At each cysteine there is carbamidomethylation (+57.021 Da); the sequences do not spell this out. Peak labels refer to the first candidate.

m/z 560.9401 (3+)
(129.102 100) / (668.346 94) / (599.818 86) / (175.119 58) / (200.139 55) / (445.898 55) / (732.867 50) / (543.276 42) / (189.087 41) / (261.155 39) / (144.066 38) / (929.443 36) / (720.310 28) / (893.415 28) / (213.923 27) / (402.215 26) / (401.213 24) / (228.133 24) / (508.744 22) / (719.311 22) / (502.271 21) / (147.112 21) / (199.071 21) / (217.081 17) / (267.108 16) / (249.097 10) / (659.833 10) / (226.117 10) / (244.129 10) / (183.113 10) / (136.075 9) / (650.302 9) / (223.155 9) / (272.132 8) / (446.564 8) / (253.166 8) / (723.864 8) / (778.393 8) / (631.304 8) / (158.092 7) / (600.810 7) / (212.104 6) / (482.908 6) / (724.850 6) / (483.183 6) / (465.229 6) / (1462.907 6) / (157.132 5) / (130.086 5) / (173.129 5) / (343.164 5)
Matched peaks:
mz,ion
175.119,y1
502.271,y4
929.443,y8
465.229,y8++
543.276,y9++
599.818,y10++
668.346,y11++
445.898,y11+++
732.867,y12++
217.081,b2
483.183,b4
158.092,y1-NH3
272.132,y2-NH3
659.833,y11-NH3++
723.864,y12-H2O++
199.071,b2-H2O
189.087,a2
212.104,int PN
249.097,int EH-H2O
267.108,int EH
Proposed peptides: {"DTEHIRPNSENVNR": "99%"}
Modifications: none | Error: +0.5 ppm | Share of listed intensity explained: 50% | Backbone bonds with an ion: 7 of 13 | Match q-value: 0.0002 | Protein: Uncharacterized protein (DPMN_185132, A0A9D4DLL6) | Taxon: Dreissena polymorpha

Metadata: In terms of species, the sample is from Dreissena polymorpha. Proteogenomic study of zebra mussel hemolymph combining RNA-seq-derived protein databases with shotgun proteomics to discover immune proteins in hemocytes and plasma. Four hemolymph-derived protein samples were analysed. Enzyme: trypsin. The mass spectrometer used for acquisition was Q Exactive.